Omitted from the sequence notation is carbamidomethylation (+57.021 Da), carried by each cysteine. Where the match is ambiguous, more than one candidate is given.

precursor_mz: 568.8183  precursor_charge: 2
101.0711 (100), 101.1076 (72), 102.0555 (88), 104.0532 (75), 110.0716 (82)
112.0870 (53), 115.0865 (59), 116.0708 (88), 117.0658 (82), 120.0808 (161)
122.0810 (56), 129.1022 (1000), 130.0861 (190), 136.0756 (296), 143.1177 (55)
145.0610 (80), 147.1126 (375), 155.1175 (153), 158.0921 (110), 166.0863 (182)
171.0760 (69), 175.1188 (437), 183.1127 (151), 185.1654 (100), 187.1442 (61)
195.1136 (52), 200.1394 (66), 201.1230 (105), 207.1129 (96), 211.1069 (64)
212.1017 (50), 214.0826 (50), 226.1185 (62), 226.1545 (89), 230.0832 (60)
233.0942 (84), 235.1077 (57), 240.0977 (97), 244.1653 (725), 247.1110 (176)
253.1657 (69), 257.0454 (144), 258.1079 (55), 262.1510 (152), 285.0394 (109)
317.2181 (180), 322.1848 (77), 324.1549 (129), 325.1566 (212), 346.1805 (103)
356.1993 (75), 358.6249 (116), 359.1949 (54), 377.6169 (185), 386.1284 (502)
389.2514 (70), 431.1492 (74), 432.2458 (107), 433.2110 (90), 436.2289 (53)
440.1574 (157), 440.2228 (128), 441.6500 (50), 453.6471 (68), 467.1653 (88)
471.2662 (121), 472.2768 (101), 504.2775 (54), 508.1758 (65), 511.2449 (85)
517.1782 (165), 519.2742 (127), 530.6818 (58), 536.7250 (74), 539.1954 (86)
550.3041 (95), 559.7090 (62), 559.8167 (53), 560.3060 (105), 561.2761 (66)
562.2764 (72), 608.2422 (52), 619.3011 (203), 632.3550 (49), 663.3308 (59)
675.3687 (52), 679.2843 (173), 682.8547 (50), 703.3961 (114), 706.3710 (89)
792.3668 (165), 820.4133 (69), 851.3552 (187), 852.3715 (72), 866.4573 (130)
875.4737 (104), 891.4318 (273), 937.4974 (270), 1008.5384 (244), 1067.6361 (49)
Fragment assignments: 147.1126 -> y1; 317.2181 -> y3; 432.2458 -> y4; 519.2742 -> y5; 632.3550 -> y6; 703.3961 -> y7; 866.4573 -> y8; 937.4974 -> y9; 1008.5384 -> y10; 200.1394 -> b2; 820.4133 -> b8; 129.1022 -> y1-H2O; 130.0861 -> y1-NH3; 183.1127 -> b2-NH3; 253.1657 -> b3-H2O; 101.1076 -> a1; 559.8167 -> precursor-H2O 2+; 560.3060 -> precursor-NH3 2+; 136.0756 -> imm(Y)
Peptide candidates:
1) KAAYALSN[Deamidated]GLK	0.99
Modified residues: deamidation on N8 | Theoretical neutral mass: 1135.6237 Da | Intensity explained: 29% | Bonds covered: 9 of 10 | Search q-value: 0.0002 | Observed mass: 1135.622 Da

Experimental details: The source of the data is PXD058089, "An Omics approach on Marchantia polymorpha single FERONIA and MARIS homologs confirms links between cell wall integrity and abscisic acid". The specimen is from Marchantia polymorpha. Peptides were generated by digestion with trypsin. Instrument and fragmentation method: Q Exactive Plus, HCD.